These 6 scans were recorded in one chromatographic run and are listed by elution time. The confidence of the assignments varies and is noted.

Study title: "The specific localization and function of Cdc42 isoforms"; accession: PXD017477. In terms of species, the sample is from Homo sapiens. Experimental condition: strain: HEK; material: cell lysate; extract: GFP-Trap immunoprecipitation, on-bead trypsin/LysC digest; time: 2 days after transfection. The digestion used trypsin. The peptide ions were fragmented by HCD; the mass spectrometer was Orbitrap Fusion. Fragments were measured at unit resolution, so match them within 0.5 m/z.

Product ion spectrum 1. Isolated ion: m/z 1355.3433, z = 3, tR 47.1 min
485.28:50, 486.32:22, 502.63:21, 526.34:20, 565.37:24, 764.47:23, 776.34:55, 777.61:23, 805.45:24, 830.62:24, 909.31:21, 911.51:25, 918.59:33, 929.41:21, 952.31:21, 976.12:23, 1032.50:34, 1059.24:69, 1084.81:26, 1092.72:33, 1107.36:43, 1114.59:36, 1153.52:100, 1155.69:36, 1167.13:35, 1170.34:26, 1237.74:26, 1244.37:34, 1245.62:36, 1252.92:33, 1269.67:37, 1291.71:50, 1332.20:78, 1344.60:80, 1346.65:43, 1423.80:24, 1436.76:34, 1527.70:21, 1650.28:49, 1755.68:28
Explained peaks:
764.47	y6
805.45	b7
909.31	y7-18
911.51	y15(2+)
918.59	b8
1167.13	y19(2+)
1291.71	b11 or b22(2+)
1527.70	b13-17
1650.28	b28(2+)
Leading candidate: RSLSPTYIELMRPVSELIRSRPQPAEEYEDDTER as its M+1 isotope (0.55) or none of these (0.45)
Neutral mass: 4063.008 Da (M+1 peak)

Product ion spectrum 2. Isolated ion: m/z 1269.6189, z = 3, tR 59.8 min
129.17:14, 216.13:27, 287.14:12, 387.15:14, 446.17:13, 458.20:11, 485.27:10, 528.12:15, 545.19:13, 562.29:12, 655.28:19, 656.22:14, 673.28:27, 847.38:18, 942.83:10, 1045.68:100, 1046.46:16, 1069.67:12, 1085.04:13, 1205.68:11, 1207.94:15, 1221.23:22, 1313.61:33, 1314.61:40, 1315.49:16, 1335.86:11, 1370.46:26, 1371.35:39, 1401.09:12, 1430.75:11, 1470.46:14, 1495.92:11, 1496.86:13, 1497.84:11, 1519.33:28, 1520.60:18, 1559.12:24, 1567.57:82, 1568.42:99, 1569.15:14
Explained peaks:
216.13	b2
287.14	b3
446.17	y4
528.12	b6-17
545.19	b6
655.28	b7-18
673.28	b7
1045.68	y32(3+)
1085.04	y21(2+)
1221.23	y25(2+)
1313.61	y27(2+)
1314.61	y13-17
1315.49	y13-17+i
1370.46	y28(2+)
1470.46	y30(2+)
1567.57	y32(2+)
Leading candidate: SQASGNQPPSILGQGGSAQNMGPRPGAPSQGLFGQPSSR as its M+1 isotope (0.35) or none of these (0.65)
Neutral mass: 3805.835 Da (M+1 peak)

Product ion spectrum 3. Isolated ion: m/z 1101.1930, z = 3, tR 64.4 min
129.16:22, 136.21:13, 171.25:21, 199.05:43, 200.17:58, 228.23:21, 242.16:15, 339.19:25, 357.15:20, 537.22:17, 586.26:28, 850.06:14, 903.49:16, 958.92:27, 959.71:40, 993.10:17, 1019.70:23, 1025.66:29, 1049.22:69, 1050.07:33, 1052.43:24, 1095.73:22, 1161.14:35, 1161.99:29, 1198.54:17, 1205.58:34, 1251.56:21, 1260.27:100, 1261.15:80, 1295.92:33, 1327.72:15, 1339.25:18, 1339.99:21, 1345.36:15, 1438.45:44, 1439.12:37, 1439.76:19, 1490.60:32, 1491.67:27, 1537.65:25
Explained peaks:
136.21	Y immonium
200.17	a2
228.23	b2
850.06	y16(2+)
993.10	y30(3+)
1161.14	y23(2+)
1205.58	y11
1251.56	y25-17(2+) or y25-18(2+)
1260.27	y25(2+)
1295.92	y26(2+)
1339.25	y27(2+)
1438.45	y29(2+)
1490.60	y14
1491.67	y14+i
1537.65	y31(2+)
Leading candidate: NLPTPTSAPTPGLAQGVHAPSTCSYMEATASSR as its M+1 isotope (0.90)
Taxon: Homo sapiens
Neutral mass: 3300.557 Da (M+1 peak)

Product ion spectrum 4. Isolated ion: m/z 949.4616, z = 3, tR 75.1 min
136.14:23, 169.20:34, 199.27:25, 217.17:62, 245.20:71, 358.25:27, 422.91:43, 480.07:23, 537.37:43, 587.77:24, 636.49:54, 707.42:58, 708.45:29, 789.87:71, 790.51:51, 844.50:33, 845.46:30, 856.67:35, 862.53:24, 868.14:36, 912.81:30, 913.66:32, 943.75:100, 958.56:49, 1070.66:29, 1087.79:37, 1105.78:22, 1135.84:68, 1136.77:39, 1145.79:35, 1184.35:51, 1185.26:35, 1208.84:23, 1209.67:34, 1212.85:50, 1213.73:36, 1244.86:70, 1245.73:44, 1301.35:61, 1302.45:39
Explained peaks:
217.17	a2
245.20	b2
358.25	b3
422.91	y8(2+)
480.07	y9(2+)
537.37	y5
587.77	y11(2+) or y17(3+)
636.49	y6
707.42	y7
708.45	y7+i
844.50	y8
868.14	y24(3+)
958.56	y9
1087.79	y20(2+)
1105.78	b20(2+)
1208.84	y22(2+)
1244.86	y23(2+)
1301.35	y24(2+)
Leading candidate: LMLAQDEERQASLADCLNHAVGFASR as its M+1 isotope (0.20) or LMLAQDEERQ[+0.9840]ASLADCLNHAVGFASR (0.15) or none of these (0.65)
Neutral mass: 2845.363 Da (M+1 peak)

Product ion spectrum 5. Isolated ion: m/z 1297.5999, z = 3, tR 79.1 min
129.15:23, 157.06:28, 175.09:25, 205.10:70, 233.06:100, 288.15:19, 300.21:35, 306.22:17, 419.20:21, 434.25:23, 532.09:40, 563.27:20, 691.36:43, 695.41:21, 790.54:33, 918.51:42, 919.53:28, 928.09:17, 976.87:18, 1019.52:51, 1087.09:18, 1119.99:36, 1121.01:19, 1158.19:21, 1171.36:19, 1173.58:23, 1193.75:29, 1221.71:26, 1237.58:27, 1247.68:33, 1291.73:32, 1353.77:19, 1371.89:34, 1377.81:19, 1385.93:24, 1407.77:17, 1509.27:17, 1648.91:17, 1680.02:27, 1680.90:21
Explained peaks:
157.06	y1-18
175.09	y1
205.10	a2
233.06	b2
288.15	y2-18
306.22	y2
434.25	y3
532.09	b5
563.27	y4
691.36	y5
790.54	y6 or y15(2+)
918.51	y8
919.53	y8+i
1019.52	y9
1237.58	y11
1353.77	b27-18(2+)
1385.93	y27(2+)
1407.77	y13
1680.02	y32(2+)
Leading candidate: TMIGEPMNFVHLTHIGSGEMGAGDGLAM[Oxidation]TGAVQEQMR as its M+1 isotope (0.60) or TMIGEPMNFVHLTHIGSGEM[Oxidation]GAGDGLAMTGAVQEQMR as its M+1 isotope (0.15) or TMIGEPM[Oxidation]NFVHLTHIGSGEMGAGDGLAMTGAVQEQMR as its M+1 isotope (0.10)
Positional isomers that this scan does not fully resolve.
Taxon: Homo sapiens
Neutral mass: 3889.778 Da (M+1 peak)

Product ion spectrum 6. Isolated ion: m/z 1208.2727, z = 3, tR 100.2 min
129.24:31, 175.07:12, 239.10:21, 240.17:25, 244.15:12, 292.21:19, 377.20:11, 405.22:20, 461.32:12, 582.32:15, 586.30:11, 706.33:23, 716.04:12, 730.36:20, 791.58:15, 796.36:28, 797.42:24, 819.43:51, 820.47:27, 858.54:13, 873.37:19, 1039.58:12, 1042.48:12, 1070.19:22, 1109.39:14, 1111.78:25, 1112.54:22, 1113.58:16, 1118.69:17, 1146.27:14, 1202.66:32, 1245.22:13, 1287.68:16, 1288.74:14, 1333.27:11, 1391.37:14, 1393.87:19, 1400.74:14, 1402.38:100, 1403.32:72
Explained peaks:
175.07	y1
706.33	b7
730.36	y6
819.43	b8
820.47	b8+i
858.54	y7
873.37	b17(2+)
1070.19	y29(3+)
1111.78	y19(2+)
1287.68	b13
1288.74	b13+i
1400.74	b14
1402.38	y25(2+)
Leading candidate: DGIEPGHIPGTVNIPFTDFLSQEGLEKSPEEIR as its M+1 isotope (0.85) or none of these (0.15)
Mods: none
Taxon: Homo sapiens
Neutral mass: 3621.796 Da (M+1 peak)
Residues the ladder does not order: D1-E4, P5-H7, P9-N13, P15-T17, D18-E26, S28-I32